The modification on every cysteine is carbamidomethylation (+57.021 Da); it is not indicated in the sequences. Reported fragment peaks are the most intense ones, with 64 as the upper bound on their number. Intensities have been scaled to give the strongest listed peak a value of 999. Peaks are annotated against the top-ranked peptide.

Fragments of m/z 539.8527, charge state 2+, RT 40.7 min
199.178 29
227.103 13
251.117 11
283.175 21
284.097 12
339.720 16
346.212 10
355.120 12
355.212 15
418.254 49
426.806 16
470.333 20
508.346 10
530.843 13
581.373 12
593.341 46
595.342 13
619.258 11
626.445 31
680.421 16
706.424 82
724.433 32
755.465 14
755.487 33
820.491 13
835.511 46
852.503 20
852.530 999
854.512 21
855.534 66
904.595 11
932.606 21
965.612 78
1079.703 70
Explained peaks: 470.33 y4, 626.45 y5 +R, 755.49 y6 +E, 852.53 y7 +P, 965.61 y8 +L, 706.42 b6, 932.61 b8 +LI, 835.51 y7-NH3, 418.25 y7-NH3++, 199.18 a2, 904.60 a8, 530.84 precursor-H2O++, 227.10 internal PE, 593.34 internal PERPL
Shortlist:
1. LLPERPLIK - 99%
Modifications: none
Chemical formula: C51H91N13O12
Bonds covered: 7 of 8
Species: Flavobacterium johnsoniae
Observed mass: 1077.691 Da
Residues whose order the peaks leave open: none

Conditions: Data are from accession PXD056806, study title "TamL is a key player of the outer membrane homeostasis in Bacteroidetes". Sample origin: Flavobacterium johnsoniae. The peptides come from proteins digested with trypsin. Instrument of acquisition: timsTOF Pro.